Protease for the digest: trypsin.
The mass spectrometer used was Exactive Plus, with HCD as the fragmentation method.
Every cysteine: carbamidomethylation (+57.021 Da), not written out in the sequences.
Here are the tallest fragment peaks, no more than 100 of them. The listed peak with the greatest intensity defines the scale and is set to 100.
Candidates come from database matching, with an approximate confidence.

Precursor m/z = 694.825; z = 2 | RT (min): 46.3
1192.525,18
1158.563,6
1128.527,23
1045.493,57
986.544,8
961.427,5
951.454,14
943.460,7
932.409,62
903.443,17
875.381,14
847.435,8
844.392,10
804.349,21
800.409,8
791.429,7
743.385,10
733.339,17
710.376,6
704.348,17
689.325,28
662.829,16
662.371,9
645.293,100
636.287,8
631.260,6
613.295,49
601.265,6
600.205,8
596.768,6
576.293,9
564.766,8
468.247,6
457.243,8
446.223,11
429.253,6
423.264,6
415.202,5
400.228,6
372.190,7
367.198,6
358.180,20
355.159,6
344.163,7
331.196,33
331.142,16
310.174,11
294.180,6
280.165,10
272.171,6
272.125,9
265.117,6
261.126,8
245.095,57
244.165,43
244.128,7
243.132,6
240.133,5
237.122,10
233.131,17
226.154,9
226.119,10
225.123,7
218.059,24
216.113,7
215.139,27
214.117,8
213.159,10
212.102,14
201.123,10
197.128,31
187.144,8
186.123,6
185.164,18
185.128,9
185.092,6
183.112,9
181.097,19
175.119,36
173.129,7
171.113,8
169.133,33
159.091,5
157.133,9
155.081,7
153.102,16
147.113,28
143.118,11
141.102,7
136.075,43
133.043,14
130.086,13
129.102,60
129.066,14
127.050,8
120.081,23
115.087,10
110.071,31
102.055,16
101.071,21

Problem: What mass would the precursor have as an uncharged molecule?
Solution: The neutral mass is 1387.635 Da, from (m/z − 1.00728) × 2.

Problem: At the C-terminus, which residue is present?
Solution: K, that is, lysine.

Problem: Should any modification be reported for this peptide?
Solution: Yep: oxidation on M3.

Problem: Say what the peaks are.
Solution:
- y1 +K, 147.113
- y2 +P, 244.165
- y3 +S, 331.196
- y4 +D, 446.223
- y6 +GW, 689.325
- y7 +D, 804.349
- y8 +A, 875.381
- y9 +G, 932.409
- y10 +L, 1045.493
- y11 +M(ox), 1192.525
- y11²⁺, 596.768
- y12²⁺ +P, 645.293
- b2 +VP, 197.128
- b3 +M(ox), 344.163
- b4 +L, 457.243
- y1-H2O, 129.102
- y1-NH3, 130.086
- y2-H2O, 226.154
- y11-CH4SO, 1128.527
- y11-CH4SO²⁺, 564.766
- y12-CH4SO²⁺, 613.295
- y12-H2O²⁺, 636.287
- b3-CH4SO, 280.165
- a2, 169.133
- a4, 429.253
- prec-CH4SO²⁺, 662.829
- int. PM(ox)L, 358.180
- int. PM(ox)LG, 415.202
- int. PM(ox)LGAD, 601.265
- imm(W), 159.091

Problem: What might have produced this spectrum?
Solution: VPM(ox)LGADGWDSPK (highly likely)

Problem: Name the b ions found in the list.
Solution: b2, b3 and b4.

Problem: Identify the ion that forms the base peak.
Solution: m/z 645.293 is assigned as y12²⁺, that is, the last 12 residues (PMLGADGWDSPK), charge 2+.